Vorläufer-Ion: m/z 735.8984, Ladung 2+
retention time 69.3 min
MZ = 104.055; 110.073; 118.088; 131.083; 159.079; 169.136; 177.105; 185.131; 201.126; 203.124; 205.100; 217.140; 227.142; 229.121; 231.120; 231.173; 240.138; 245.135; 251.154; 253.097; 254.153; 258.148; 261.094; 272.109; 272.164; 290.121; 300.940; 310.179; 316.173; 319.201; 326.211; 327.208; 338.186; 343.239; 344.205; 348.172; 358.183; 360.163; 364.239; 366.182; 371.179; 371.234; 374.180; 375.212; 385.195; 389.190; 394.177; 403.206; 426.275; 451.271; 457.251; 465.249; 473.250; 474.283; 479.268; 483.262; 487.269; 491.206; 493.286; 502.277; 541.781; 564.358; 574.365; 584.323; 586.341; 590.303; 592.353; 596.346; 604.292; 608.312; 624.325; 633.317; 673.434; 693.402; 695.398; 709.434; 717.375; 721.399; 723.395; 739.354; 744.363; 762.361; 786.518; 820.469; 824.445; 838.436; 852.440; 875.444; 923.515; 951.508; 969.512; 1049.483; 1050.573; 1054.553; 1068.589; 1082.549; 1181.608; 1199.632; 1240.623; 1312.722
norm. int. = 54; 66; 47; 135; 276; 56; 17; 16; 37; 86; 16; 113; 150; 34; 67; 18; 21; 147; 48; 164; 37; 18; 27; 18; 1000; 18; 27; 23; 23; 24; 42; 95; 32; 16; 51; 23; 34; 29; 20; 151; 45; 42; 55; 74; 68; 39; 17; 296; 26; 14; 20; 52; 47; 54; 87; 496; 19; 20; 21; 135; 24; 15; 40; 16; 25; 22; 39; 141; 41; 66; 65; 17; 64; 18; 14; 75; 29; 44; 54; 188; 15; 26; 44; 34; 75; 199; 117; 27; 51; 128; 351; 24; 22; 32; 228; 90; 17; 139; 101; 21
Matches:
1. SALMVMELIHDLV (0.99)
PTMs: none | Elemental formula: C65H111N15O19S2 | Error: +13.6 ppm | Share of listed intensity explained: 70% | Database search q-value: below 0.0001 | Protein: 5'-methylthioadenosine/S-adenosylhomocysteine nucleosidase (mtnN, A0A2R8A188) | Order not shown by the fragments: S1-A2, H10-D11
Identified fragments: {"M immonium": 104.06, "H immonium": 110.07, "y1": 118.09, "a2": 131.08, "b2": 159.08, "int(AL)": 185.13, "int(DL-CO)": 201.13, "int(MV-CO)": 203.12, "int(LM-CO)": 217.14, "int(DL)": 229.12, "int(MV)": 231.12, "y2": 231.17, "int(LM)": 245.14, "int(IH)": 251.15, "int(HD)": 253.10, "b3-H2O": 254.15, "int(ME)": 261.09, "b3": 272.16, "int(ALM)": 316.17, "int(LMV)": 344.21, "int(VME)": 360.16, "int(LIH)": 364.24, "int(IHD)": 366.18, "int(MEL)": 374.18, "a4": 375.21, "b4-H2O": 385.20, "b4": 403.21, "y4-H2O": 465.25, "int(VMEL)": 473.25, "a5": 474.28, "int(LIHD)": 479.27, "y4": 483.26, "int(MVME)": 491.21, "int(ELIH)": 493.29, "b5": 502.28, "y5": 596.35, "b6": 633.32, "y6": 709.43, "b7": 762.36, "y7-H2O": 820.47, "b8": 875.44, "y8-H2O": 951.51, "y8": 969.51, "y9-H2O": 1050.57, "y9": 1068.59, "y10": 1199.63, "b11": 1240.62, "y11": 1312.72}

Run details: Sample details: material: bacterial cells; medium: meat simulation medium; time: exponential growth phase. Proteins were cut into peptides with trypsin. Fragmentation by HCD; spectra measured on Q Exactive HF-X.